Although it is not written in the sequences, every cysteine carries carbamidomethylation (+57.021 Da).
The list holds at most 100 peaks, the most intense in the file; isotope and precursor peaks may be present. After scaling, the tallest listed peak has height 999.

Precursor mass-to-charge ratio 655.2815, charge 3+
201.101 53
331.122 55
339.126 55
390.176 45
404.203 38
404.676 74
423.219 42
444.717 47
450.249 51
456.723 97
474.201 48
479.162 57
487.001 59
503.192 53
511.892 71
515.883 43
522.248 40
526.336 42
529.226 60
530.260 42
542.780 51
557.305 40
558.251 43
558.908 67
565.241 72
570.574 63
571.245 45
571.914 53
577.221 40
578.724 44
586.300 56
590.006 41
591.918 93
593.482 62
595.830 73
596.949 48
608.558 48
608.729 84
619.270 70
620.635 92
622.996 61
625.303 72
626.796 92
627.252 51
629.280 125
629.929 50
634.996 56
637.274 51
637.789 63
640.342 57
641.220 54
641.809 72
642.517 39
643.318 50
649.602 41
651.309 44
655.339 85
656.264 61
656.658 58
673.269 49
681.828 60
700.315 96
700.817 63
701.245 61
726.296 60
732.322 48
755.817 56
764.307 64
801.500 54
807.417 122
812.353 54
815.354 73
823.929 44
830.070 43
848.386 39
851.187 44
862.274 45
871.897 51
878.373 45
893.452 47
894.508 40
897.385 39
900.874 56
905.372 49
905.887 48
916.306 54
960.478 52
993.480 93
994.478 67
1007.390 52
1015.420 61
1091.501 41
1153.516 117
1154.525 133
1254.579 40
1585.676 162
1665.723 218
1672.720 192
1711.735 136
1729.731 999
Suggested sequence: SFGSGEM[Oxidation]VCGERPMFEK
Match confidence: 99%
Chemical formula: C82H126N22O28S3; Monoisotopic mass: 1962.8274 Da; Mass error: -2.4 ppm; Explained intensity: 37%; Bonds covered: 10 of 16; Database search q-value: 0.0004
Ions assigned: 331.122 = internal GSGE, 423.219 = y3, 626.796 = y10(2+), 649.602 = prec-NH3(3+), 651.309 = y5, 700.315 = y11(2+), 700.817 = y11(2+)+i, 755.817 = y12-H2O(2+), 807.417 = y6, 993.480 = y8, 994.478 = y8+i, 1153.516 = y9, 1154.525 = y9+i, 1585.676 = y13, 1665.723 = y15-CH4SO, 1672.720 = y14, 1711.735 = y15-H2O, 1729.731 = y15

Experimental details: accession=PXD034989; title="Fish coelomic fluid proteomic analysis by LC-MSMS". Peptides were generated by digestion with trypsin. Acquisition was done on timsTOF Pro.